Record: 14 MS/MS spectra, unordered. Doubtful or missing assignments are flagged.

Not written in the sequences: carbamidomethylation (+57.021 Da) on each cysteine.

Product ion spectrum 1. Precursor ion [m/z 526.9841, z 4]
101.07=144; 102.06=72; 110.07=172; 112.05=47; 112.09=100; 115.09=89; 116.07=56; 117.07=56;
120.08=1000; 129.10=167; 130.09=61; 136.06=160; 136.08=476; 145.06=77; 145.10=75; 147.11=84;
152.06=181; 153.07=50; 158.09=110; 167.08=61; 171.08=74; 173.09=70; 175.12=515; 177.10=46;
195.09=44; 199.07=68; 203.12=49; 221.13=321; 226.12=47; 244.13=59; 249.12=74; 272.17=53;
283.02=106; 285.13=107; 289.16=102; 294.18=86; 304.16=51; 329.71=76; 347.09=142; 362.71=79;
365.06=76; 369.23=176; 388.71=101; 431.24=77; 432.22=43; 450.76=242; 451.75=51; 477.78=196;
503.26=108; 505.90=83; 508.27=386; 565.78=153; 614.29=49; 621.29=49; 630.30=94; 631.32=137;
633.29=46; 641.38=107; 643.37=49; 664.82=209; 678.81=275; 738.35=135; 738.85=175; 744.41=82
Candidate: TAAAPSSYYSAQGY(ph)HTPPR
How sure: 20%
Competing matches: TAAAPS(ph)SYYSAQGYHTPPR [15%]; TAAAPSS(ph)YYSAQGYHTPPR [15%]; TAAAPSSY(ph)YSAQGYHTPPR [10%]
The doubt is over which residue is modified.
Identified fragments (best match):
m/z 175.12: y1
m/z 136.08: Y immonium
m/z 369.23: y3
m/z 110.07: H immonium
m/z 101.07: Q immonium
m/z 158.09: y1-NH3
m/z 112.09: R-NH3 immonium
m/z 145.10: a2
m/z 173.09: b2
m/z 244.13: b3
m/z 272.17: y2
m/z 226.12: b3-H2O

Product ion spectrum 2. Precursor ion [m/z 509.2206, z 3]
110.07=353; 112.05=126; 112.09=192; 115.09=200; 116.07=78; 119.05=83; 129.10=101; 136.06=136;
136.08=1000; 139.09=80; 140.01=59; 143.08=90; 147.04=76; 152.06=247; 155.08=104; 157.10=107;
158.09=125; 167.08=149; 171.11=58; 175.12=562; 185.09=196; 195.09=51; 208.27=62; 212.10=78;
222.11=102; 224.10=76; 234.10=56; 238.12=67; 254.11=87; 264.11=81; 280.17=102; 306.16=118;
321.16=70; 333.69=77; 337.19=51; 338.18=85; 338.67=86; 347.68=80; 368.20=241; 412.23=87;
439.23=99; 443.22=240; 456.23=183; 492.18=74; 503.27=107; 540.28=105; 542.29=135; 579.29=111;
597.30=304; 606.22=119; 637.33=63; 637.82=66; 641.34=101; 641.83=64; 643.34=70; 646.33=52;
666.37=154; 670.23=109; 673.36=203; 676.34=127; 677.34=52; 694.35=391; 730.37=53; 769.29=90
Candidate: AAS(ph)PTSSNSTVHMR
How sure: 85%
Competing matches: none
Share of listed intensity explained: 27%; Protein: Nrm1 (NCU04927, Q7S3U0); Position in protein: 291-304; Taxon: Neurospora crassa; Residues whose order the peaks leave open: S3-N8
Identified fragments:
m/z 175.12: y1
m/z 110.07: H immonium
m/z 443.22: y3
m/z 115.09: a2
m/z 112.09: R-NH3 immonium
m/z 542.29: y4
m/z 158.09: y1-NH3
m/z 306.16: y2
m/z 222.11: y3++
m/z 143.08: b2
m/z 338.18: int(TVH)
m/z 212.10: b3-H3PO4
m/z 643.34: y5
m/z 730.37: y6

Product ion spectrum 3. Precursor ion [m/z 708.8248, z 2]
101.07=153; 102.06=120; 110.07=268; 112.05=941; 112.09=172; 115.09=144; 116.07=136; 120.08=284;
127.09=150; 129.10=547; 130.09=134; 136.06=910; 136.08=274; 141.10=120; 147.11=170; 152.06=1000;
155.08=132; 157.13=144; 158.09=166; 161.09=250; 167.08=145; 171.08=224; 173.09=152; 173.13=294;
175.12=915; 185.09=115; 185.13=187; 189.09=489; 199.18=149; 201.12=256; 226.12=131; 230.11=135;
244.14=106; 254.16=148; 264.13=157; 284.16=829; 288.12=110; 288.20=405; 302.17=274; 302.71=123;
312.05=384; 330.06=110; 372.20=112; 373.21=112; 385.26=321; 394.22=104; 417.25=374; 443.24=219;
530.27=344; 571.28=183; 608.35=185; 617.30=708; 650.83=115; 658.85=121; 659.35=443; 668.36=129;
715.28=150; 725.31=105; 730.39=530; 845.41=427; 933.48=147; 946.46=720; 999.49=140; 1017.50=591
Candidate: TSIATDLSSAQS(ph)R
How sure: 98%
Competing matches: none
Share of listed intensity explained: 49%; Protein: Integral membrane channel protein (NCU08283, Q7S8B0); Position in protein: 277-289; Taxon: Neurospora crassa; Residues whose order the peaks leave open: T1-S2, T5-L7, S8-S12
Identified fragments:
m/z 175.12: y1
m/z 284.16: b3-H2O
m/z 946.46: y9-H3PO4
m/z 617.30: y6-H3PO4
m/z 1017.50: y10-H3PO4
m/z 730.39: y7-H3PO4
m/z 189.09: b2
m/z 845.41: y8-H3PO4
m/z 530.27: y5-H3PO4
m/z 173.13: int(SI-CO)
m/z 302.17: b3
m/z 201.12: int(SI)
m/z 161.09: a2
m/z 171.08: b2-H2O
m/z 443.24: y4-H3PO4
m/z 185.13: int(IA)
m/z 571.28: b6-H2O
m/z 112.09: R-NH3 immonium
m/z 158.09: y1-NH3
m/z 101.07: Q immonium
m/z 173.09: int(AT)
m/z 715.28: y6
m/z 157.13: int(IA-CO)
m/z 155.08: int(AT-H2O)
m/z 372.20: y3-H3PO4
m/z 373.21: b4
m/z 288.12: int(ATD)
m/z 244.14: y2-H3PO4

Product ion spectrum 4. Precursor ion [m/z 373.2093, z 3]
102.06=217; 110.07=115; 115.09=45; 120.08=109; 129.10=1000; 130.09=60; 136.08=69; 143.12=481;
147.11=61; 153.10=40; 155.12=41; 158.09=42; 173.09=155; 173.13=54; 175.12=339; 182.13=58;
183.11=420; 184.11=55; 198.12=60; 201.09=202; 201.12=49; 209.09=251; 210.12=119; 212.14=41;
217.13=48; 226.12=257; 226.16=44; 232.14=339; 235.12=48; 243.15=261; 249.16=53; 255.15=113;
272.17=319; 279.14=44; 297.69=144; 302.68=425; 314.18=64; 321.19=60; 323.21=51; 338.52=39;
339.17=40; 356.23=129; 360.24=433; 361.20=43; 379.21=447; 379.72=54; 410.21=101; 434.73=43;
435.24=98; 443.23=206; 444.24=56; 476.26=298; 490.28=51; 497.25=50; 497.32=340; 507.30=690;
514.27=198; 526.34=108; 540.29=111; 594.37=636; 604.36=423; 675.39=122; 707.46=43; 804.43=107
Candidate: NKAEAPFGRK
How sure: 99%
Competing matches: none
Share of listed intensity explained: 42%; Protein: Mitochondrial carrier protein (NCU03561, Q1K4V9); Position in protein: 62-71; Taxon: Neurospora crassa; Residues whose order the peaks leave open: N1-K2, G8-R9
Identified fragments:
m/z 129.10: y1-H2O
m/z 507.30: y4
m/z 360.24: y3
m/z 302.68: y5++
m/z 604.36: y5
m/z 243.15: b2
m/z 226.12: b2-NH3
m/z 102.06: E immonium
m/z 443.23: b4
m/z 514.27: b5
m/z 675.39: y6
m/z 120.08: F immonium
m/z 804.43: y7
m/z 314.18: b3
m/z 147.11: y1
m/z 130.09: y1-NH3
m/z 490.28: y4-NH3
m/z 361.20: int(FGR)

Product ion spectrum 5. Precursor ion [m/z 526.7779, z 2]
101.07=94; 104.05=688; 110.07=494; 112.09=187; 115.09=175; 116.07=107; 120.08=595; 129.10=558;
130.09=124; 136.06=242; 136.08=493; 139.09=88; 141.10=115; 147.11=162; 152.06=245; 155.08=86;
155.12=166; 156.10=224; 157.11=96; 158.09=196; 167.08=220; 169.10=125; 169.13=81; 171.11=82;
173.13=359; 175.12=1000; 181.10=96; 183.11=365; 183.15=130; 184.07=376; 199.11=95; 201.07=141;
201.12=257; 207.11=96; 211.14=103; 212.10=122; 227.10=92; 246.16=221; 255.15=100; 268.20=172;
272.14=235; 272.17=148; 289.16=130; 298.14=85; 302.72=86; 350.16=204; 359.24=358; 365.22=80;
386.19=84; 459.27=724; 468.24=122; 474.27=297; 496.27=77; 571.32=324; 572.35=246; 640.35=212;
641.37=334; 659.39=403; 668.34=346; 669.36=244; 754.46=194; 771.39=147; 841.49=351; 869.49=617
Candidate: LSIS(ph)LGINR
How sure: 70%
Competing matches: LS(ph)ISLGINR [30%]
The doubt is over which residue is modified.
Protein: Phospholipid-binding protein (NCU02026, Q1K923); Position in protein: 549-557; Taxon: Neurospora crassa
Identified fragments (best match):
m/z 175.12: y1
m/z 459.27: y4
m/z 183.11: b2-H2O
m/z 173.13: a2
m/z 841.49: y8-H3PO4
m/z 641.37: y6-H3PO4
m/z 201.12: b2
m/z 572.35: y5
m/z 272.14: y2-NH3
m/z 158.09: y1-NH3
m/z 754.46: y7-H3PO4
m/z 112.09: R-NH3 immonium
m/z 289.16: y2
m/z 157.11: y1-H2O

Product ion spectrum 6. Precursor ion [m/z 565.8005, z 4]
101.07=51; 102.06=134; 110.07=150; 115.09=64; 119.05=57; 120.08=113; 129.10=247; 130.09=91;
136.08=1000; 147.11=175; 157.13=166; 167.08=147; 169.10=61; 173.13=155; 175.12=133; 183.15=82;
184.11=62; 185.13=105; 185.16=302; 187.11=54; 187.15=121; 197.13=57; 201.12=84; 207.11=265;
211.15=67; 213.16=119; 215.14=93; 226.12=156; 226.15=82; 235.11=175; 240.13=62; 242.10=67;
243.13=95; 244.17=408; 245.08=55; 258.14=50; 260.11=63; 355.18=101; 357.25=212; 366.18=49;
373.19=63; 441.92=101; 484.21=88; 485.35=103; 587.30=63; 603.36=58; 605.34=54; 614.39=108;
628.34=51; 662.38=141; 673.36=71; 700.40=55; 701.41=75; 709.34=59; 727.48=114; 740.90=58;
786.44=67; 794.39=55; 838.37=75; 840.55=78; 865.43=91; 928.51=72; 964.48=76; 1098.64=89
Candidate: YAIVIDHGKVTYAELDEVPK
How sure: 90%
Competing matches: none
Share of listed intensity explained: 37%; Protein: Thioredoxin peroxidase (NCU03151, Q7SDU1); Position in protein: 133-152; Taxon: Neurospora crassa; Residues whose order the peaks leave open: Y1-A2, I3-L15, D16-V18
Identified fragments:
m/z 136.08: Y immonium
m/z 244.17: y2
m/z 207.11: a2
m/z 129.10: y1-H2O
m/z 235.11: b2
m/z 147.11: y1
m/z 110.07: H immonium
m/z 102.06: E immonium
m/z 130.09: y1-NH3
m/z 226.15: y2-H2O
m/z 587.30: y5
m/z 366.18: int(IDH)

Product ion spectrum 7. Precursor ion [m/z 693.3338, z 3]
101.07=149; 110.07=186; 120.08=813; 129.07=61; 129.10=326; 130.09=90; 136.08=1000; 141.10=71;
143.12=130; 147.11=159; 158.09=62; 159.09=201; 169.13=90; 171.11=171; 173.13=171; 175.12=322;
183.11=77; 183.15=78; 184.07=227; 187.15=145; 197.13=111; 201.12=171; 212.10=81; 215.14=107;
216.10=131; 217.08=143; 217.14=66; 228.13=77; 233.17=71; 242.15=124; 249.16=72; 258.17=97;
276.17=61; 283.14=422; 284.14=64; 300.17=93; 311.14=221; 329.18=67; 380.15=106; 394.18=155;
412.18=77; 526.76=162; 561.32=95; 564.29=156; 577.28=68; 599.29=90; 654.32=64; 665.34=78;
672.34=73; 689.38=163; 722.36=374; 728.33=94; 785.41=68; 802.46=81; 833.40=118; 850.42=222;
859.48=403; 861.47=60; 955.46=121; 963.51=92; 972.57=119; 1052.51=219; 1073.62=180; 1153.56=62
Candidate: TDYFLWVTPGGIEASHER
How sure: 90%
Competing matches: none
Share of listed intensity explained: 37%; Protein: tRNA pseudouridine synthase 1 (NCU07528, U9W3P8); Position in protein: 590-607; Taxon: Neurospora crassa; Residues whose order the peaks leave open: T1-D2, F4-V7, G10-I12, A14-E17
Identified fragments:
m/z 136.08: Y immonium
m/z 120.08: F immonium
m/z 175.12: y1
m/z 1052.51: y10
m/z 159.09: W immonium
m/z 110.07: H immonium
m/z 526.76: y10++
m/z 217.08: b2
m/z 955.46: y9
m/z 380.15: b3
m/z 728.33: y6
m/z 599.29: y5
m/z 212.10: int(PGG)
m/z 228.13: int(GGI)
m/z 577.28: y11++
m/z 1153.56: y11
m/z 158.09: y1-NH3

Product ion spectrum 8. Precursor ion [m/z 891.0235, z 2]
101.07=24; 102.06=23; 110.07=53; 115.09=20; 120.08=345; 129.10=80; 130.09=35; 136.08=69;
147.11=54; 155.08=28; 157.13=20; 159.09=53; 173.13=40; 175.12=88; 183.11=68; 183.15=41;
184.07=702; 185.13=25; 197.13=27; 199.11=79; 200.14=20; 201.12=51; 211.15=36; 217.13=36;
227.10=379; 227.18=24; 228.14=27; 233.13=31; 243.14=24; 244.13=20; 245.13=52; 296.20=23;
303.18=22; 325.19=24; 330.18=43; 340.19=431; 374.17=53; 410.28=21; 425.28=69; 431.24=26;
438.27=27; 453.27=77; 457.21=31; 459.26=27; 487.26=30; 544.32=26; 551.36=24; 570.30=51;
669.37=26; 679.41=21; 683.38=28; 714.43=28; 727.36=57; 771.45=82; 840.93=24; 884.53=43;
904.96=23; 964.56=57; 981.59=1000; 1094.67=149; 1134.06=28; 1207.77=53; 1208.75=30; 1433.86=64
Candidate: VTFPELLPLGGLLQQR
How sure: 99%
Competing matches: none
Share of listed intensity explained: 68%; Protein: Ubiquitin carboxyl-terminal hydrolase (NCU08579, Q7S020); Position in protein: 426-441; Taxon: Neurospora crassa; Residues whose order the peaks leave open: V1-T2, P4-E5, G11-L12
Identified fragments:
m/z 981.59: y9
m/z 340.19: int(PEL)
m/z 227.10: int(PE)
m/z 120.08: F immonium
m/z 1094.67: y10
m/z 175.12: y1
m/z 771.45: y7
m/z 199.11: int(PE-CO)
m/z 453.27: int(PELL)
m/z 183.11: b2-H2O
m/z 1433.86: y13
m/z 964.56: y9-NH3
m/z 1207.77: y11
m/z 374.17: int(FPE)
m/z 245.13: int(FP)
m/z 201.12: b2
m/z 330.18: b3-H2O
m/z 884.53: y8
m/z 183.15: int(LP-CO)
m/z 173.13: a2
m/z 211.15: int(LP)
m/z 217.13: int(FP-CO)
m/z 487.26: int(FPEL)
m/z 714.43: y6
m/z 438.27: int(PLGGL)
m/z 228.14: int(LGG)
m/z 544.32: y4
m/z 431.24: y3
m/z 669.37: b6-H2O
m/z 243.14: int(EL)
m/z 551.36: int(PLGGLL)
m/z 227.18: int(LL)
m/z 101.07: Q immonium
m/z 325.19: int(PLGG)
m/z 102.06: E immonium
m/z 303.18: y2

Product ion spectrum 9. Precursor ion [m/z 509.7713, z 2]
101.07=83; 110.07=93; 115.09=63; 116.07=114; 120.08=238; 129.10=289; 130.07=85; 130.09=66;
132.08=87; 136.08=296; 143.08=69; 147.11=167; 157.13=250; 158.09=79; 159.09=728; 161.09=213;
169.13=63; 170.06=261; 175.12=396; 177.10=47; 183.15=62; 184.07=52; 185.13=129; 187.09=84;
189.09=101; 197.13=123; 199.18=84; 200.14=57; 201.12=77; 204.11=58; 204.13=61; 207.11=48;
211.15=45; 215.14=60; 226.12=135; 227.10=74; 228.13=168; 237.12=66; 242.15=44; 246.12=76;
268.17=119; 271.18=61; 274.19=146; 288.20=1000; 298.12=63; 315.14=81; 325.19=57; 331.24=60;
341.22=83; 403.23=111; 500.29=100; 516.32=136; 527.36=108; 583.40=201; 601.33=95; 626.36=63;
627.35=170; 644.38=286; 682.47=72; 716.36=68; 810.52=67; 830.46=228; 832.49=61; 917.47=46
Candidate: TSWQLDIR
How sure: 99%
Competing matches: none
Share of listed intensity explained: 43%; Protein: DNA replication licensing factor MCM6 (NCU05194, Q7S9D8); Position in protein: 303-310; Taxon: Neurospora crassa; Residues whose order the peaks leave open: T1-S2
Identified fragments:
m/z 288.20: y2
m/z 159.09: W immonium
m/z 175.12: y1
m/z 644.38: y5
m/z 830.46: y6
m/z 161.09: a2
m/z 627.35: y5-NH3
m/z 516.32: y4
m/z 403.23: y3
m/z 189.09: b2
m/z 101.07: Q immonium
m/z 315.14: int(WQ)
m/z 158.09: y1-NH3
m/z 626.36: y5-H2O
m/z 271.18: y2-NH3
m/z 242.15: int(QL)

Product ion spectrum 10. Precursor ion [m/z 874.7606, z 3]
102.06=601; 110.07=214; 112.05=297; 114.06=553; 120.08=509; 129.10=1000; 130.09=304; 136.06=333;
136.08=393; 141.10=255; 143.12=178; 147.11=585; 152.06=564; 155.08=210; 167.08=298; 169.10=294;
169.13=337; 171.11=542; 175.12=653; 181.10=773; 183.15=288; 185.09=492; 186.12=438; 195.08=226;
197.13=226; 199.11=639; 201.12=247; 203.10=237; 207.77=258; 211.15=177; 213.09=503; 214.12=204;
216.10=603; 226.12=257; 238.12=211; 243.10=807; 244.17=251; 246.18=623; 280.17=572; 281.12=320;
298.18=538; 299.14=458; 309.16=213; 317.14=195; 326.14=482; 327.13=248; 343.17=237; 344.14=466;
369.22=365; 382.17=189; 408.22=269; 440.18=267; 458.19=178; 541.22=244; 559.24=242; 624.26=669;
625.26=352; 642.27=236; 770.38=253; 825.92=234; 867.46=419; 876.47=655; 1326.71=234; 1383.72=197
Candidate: (ac)-AETNTTIPTVAGPISEVRSS(ph)QDVK
How sure: 35%
Competing matches: (ac)-AETNTTIPTVAGPISEVRS(ph)SQDVK [30%]; (ac)-AETNTTIPTVAGPIS(ph)EVRSSQDVK [25%]
The doubt is over which residue is modified.
Protein: MFS peptide transporter (NCU05079, Q7RWK5); Position in protein: 2-25; Taxon: Neurospora crassa
Identified fragments (best match):
m/z 129.10: y1-H2O
m/z 243.10: b2
m/z 876.47: y17-H3PO4++
m/z 246.18: y2
m/z 102.06: E immonium
m/z 147.11: y1
m/z 280.17: int(PTV-H2O)
m/z 114.06: b1
m/z 298.18: int(PTV)
m/z 326.14: b3-H2O
m/z 344.14: b3
m/z 299.14: int(TNT-H2O)
m/z 130.09: y1-NH3
m/z 440.18: b4-H2O
m/z 226.12: int(AGP)
m/z 541.22: b5-H2O
m/z 559.24: b5
m/z 642.27: b6-H2O
m/z 1326.71: y12-H3PO4
m/z 1383.72: y13-H3PO4
m/z 317.14: int(TNT)
m/z 458.19: b4

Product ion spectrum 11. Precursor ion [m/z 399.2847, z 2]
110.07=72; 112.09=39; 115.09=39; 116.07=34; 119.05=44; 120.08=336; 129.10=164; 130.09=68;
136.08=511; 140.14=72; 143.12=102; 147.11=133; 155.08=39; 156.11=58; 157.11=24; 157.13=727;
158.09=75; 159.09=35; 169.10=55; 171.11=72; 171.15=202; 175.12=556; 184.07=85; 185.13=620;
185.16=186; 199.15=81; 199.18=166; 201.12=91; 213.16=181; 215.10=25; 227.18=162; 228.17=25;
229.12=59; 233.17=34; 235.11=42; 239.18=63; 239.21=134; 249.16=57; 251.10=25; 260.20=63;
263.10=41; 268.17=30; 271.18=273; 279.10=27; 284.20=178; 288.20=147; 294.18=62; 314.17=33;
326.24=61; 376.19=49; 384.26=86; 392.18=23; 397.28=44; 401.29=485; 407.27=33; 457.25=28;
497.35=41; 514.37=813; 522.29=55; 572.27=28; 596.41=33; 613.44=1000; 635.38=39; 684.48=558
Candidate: LAVLILR
How sure: 99%
Competing matches: none
Share of listed intensity explained: 68%; Protein: Heat shock protein hsp98 (hsp98, P31540); Position in protein: 863-869; Taxon: Neurospora crassa; Residues whose order the peaks leave open: none
Identified fragments:
m/z 613.44: y5
m/z 514.37: y4
m/z 157.13: a2
m/z 185.13: b2
m/z 684.48: y6
m/z 175.12: y1
m/z 401.29: y3
m/z 271.18: y2-NH3
m/z 185.16: int(VL-CO)
m/z 213.16: int(VL)
m/z 284.20: b3
m/z 199.18: int(LI-CO)
m/z 227.18: int(LI)
m/z 288.20: y2
m/z 143.12: int(AV-CO)
m/z 384.26: y3-NH3
m/z 158.09: y1-NH3
m/z 171.11: int(AV)
m/z 326.24: int(VLI)
m/z 397.28: b4
m/z 497.35: y4-NH3
m/z 112.09: R-NH3 immonium
m/z 596.41: y5-NH3
m/z 157.11: y1-H2O

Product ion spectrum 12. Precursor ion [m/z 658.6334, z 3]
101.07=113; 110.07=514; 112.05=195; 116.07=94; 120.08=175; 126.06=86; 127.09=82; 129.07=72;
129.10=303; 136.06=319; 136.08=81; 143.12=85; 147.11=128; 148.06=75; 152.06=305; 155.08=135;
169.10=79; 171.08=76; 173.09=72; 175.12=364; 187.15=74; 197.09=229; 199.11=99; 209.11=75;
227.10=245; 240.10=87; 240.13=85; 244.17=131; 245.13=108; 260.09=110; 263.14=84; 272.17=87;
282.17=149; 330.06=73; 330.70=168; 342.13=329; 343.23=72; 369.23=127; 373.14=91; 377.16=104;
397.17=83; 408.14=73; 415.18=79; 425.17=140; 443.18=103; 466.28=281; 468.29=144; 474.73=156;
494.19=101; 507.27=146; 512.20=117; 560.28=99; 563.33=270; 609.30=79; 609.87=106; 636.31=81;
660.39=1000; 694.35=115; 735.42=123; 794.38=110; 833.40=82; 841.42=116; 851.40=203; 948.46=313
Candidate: (ac)-TAVS(ph)LHASHPGSAEFGQR
How sure: 45%
Competing matches: (ac)-TAVSLHAS(ph)HPGSAEFGQR [30%]; (ac)-T(ph)AVSLHASHPGSAEFGQR [15%]
The doubt is over which residue is modified.
Protein: TORC1 growth control complex subunit Kog1 (NCU00621, Q7SI31); Position in protein: 2-19; Taxon: Neurospora crassa
Identified fragments (best match):
m/z 110.07: H immonium
m/z 175.12: y1
m/z 948.46: y9
m/z 197.09: b2-H2O
m/z 851.40: y8
m/z 120.08: F immonium
m/z 474.73: y9++
m/z 507.27: y4
m/z 101.07: Q immonium
m/z 794.38: y7
m/z 116.07: a1
m/z 833.40: y8-H2O
m/z 636.31: y5

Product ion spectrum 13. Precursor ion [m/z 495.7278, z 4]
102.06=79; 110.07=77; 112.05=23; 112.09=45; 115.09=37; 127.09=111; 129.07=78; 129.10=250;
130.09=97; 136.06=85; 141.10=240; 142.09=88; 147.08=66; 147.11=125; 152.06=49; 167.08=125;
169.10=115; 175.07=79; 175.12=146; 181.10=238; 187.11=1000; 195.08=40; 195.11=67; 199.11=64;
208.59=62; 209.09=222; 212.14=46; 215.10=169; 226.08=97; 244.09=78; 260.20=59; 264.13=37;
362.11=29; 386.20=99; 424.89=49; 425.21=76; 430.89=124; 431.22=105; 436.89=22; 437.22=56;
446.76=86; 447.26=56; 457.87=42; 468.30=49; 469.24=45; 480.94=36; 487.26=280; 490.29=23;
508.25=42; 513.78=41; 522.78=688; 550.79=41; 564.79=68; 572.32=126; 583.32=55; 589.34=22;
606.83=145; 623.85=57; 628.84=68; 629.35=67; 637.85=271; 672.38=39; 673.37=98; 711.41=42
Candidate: DVEPPS(ph)PTAS(ph)KKDAHIK
How sure: 80%
Competing matches: DVEPPS(ph)PT(ph)ASKKDAHIK [15%]
The doubt is over which residue is modified.
Protein: Uncharacterized protein (NCU01283, V5IMD1); Position in protein: 1209-1225; Taxon: Neurospora crassa
Identified fragments (best match):
m/z 187.11: a2
m/z 129.10: y1-H2O
m/z 215.10: b2
m/z 147.11: y1
m/z 130.09: y1-NH3
m/z 102.06: E immonium
m/z 110.07: H immonium
m/z 195.11: y5+++
m/z 260.20: y2
m/z 583.32: y5
m/z 468.30: y4
m/z 711.41: y6
m/z 490.29: y9-H3PO4++
m/z 589.34: y11-H3PO4++

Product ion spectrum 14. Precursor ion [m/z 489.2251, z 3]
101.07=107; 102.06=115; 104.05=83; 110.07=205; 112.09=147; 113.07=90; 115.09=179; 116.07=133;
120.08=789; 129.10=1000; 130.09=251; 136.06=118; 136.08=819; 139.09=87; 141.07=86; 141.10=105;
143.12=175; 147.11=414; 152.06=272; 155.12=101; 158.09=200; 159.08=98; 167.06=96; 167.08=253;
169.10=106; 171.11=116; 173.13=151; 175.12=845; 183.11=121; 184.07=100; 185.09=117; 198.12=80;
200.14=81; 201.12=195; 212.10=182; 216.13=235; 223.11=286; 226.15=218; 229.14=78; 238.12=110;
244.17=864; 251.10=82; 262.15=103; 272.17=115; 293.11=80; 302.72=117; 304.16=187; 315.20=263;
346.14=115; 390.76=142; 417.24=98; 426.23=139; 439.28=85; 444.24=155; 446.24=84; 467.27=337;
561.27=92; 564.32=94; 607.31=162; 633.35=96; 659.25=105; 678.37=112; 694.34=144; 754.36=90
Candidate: SKT(ph)FDLSYEAPK
How sure: 75%
Competing matches: S(ph)KTFDLSYEAPK [20%]
The doubt is over which residue is modified.
Protein: Uncharacterized protein (NCU02898, Q7SHK6); Position in protein: 12-23; Taxon: Neurospora crassa
Identified fragments (best match):
m/z 129.10: y1-H2O
m/z 244.17: y2
m/z 136.08: Y immonium
m/z 120.08: F immonium
m/z 147.11: y1
m/z 315.20: y3
m/z 130.09: y1-NH3
m/z 216.13: b2
m/z 226.15: y2-H2O
m/z 304.16: y5++
m/z 607.31: y5
m/z 444.24: y4
m/z 694.34: y6
m/z 426.23: y4-H2O
m/z 102.06: E immonium
m/z 659.25: b5
m/z 561.27: b5-H3PO4
m/z 446.24: b4-H3PO4
m/z 198.12: b2-H2O

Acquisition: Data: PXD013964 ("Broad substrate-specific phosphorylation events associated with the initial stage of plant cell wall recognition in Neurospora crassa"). Taxon: Neurospora crassa. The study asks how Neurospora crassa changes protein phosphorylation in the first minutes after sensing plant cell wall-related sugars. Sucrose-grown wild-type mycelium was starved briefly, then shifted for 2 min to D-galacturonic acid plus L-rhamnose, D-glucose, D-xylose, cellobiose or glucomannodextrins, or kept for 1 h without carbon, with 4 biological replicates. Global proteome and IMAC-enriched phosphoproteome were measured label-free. The peptides come from proteins digested with trypsin. Instrument | Q Exactive.